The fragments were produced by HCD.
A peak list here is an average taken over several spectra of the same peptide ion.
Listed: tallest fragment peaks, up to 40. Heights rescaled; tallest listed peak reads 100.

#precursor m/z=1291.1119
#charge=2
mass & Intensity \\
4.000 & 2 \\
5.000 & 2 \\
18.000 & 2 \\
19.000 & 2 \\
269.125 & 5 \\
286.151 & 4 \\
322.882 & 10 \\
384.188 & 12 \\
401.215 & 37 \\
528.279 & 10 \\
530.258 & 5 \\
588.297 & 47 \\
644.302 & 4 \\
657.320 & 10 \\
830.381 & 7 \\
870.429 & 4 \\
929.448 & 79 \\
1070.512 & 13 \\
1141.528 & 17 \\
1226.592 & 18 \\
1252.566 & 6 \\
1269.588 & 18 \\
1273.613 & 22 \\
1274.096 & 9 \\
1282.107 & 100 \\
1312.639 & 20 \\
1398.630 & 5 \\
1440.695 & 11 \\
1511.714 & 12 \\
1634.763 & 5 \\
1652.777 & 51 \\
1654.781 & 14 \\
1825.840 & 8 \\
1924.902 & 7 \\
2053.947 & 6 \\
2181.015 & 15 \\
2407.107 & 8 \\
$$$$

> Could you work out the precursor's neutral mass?
Applying (m/z − 1.00728) × 2 yields 2580.209 Da.

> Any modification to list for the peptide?
Negative.

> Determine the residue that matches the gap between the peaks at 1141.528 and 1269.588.
The gap comes to 128.060. The residue that fits is glutamine (Q), residue mass 128.059.

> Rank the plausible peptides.
- ERLEEVNAELEQPDVWNEPER, confident

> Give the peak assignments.
* 1282.107 = prec-H2O++
* 929.448 = y7
* 1652.777 = b14
* 401.215 = y3
* 1312.639 = b11
* 1226.592 = y20++
* 1269.588 = y10
* 1141.528 = y9
* 2181.015 = b18
* 1070.512 = b9
* 1511.714 = y12
* 384.188 = y3-NH3
* 1440.695 = b12
* 657.320 = b5
* 528.279 = b4
* 2407.107 = b20
* 1825.840 = y15
* 1924.902 = y16
* 830.381 = y6
* 2053.947 = y17
* 1252.566 = y10-NH3
* 1634.763 = b14-H2O
* 269.125 = b2-NH3
* 1398.630 = y11
* 530.258 = y4
* 870.429 = b7
* 286.151 = b2
* 644.302 = y5

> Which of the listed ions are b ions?
b2, b4, b5, b7, b9, b11, b12, b14, b18 and b20.

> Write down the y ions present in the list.
y3, y4, y5, y6, y7, y9, y10, y11, y12, y15, y16, y17 and y20.

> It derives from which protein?
Peptide chain release factor RF2 (prfB, P07012), residues 32 to 52.

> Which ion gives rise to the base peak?
The signal at m/z 1282.107 corresponds to prec-H2O++, namely the whole peptide after loss of water.